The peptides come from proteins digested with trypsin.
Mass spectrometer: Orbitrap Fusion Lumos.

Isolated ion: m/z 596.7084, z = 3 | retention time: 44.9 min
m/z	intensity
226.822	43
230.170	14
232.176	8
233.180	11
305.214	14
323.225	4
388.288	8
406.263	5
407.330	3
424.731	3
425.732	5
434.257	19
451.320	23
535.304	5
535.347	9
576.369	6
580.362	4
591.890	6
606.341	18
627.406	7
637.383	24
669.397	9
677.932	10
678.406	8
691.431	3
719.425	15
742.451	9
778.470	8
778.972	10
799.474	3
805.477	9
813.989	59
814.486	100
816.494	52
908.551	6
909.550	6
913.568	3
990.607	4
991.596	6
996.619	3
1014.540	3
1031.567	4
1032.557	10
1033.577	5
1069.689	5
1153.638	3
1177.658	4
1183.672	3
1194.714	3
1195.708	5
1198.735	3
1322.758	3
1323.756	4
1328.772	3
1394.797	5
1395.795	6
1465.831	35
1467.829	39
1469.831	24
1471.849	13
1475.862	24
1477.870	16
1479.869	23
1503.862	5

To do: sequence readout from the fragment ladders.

Precursor neutral mass is 1787.103 Da (m/z 596.7084, charge state 3+).

y ladder as read from the C-terminus, with water plus a proton (19.018) as the base:
y1 451.320: +432.302 = K(+304.21)
y2 580.362: +129.042 = E
y3 637.383: +57.021 = G
y4 1069.689: +432.306 = K(+304.21)
Step from the final y ion to the whole peptide (MH+): 718.42 = a gap that this step does not resolve

b series, read from the N-terminus, starting from a proton (1.007):
b1 434.257: +433.250 = E with the terminal +304.21
b2 535.304: +101.047 = T
b3 606.341: +71.037 = A
b4 719.425: +113.084 = L/I

Matched to (tmtpro)-ETAIK(tmtpro)GEK(tmtpro), 1787.097 Da calc. The masses do not tell L from I, so that choice is not read from the ladders.

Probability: 0.99
Peak assignments:
* 451.320 = y1+
* 580.362 = y2+
* 637.383 = y3+
* 1069.689 = y4+
* 535.347 = y4++
* 591.890 = y5++
* 627.406 = y6++
* 677.932 = y7++
* 434.257 = b1+
* 535.304 = b2+
* 606.341 = b3+
* 719.425 = b4+
* 576.369 = b5++
* 669.397 = b7++
* 406.263 = a1+
* 691.431 = a4+
* 305.214 = intact tag